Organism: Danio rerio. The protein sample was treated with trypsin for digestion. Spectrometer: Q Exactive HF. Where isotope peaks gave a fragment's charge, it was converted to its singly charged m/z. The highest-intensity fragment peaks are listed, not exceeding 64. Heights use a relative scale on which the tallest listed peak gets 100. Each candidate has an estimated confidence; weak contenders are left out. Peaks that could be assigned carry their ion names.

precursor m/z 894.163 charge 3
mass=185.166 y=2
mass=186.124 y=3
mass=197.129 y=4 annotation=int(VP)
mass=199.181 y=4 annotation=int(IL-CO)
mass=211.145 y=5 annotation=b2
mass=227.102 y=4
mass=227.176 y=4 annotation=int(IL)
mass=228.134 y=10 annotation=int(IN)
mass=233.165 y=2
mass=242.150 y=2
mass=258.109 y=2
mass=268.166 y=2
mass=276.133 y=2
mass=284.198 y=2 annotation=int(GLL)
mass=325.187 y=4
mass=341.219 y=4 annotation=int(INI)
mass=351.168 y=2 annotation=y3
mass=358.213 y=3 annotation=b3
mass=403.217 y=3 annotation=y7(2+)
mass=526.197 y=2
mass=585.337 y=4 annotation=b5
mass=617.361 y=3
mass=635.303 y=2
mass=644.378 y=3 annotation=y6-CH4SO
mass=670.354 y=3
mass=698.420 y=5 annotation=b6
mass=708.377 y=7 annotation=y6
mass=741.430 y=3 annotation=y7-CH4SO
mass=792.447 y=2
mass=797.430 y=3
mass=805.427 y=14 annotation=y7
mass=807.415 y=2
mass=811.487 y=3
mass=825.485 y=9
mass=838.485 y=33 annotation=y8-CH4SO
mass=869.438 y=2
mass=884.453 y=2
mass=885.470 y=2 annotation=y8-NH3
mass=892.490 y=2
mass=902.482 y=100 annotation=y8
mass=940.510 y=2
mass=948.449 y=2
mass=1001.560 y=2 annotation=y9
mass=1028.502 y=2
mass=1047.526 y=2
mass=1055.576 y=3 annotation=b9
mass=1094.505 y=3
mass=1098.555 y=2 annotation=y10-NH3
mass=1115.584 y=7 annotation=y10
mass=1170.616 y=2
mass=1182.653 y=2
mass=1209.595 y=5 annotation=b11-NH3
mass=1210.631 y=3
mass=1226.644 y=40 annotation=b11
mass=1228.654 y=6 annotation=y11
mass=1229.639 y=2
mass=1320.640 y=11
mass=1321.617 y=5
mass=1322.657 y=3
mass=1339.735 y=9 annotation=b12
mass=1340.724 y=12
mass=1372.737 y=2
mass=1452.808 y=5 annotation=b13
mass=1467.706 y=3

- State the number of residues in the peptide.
  Residues: 24.

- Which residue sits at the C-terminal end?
  The residue is lysine (K).

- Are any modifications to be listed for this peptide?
  Yes. Reportable: oxidation on M23.

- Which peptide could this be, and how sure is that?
  LPFINILDENGLLINVPPPFLGM(+15.99)K
P(correct): 0.99

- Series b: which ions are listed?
  b2, b3, b5, b6, b9, b11, b12 and b13.

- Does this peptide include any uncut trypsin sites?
  No, none.

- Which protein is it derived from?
  Valine--tRNA ligase (vars1, F1Q740), residues 612 to 635.

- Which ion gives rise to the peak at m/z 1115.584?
  m/z 1115.584 = y10; the last 10 residues (NVPPPFLGMK), charge 1+.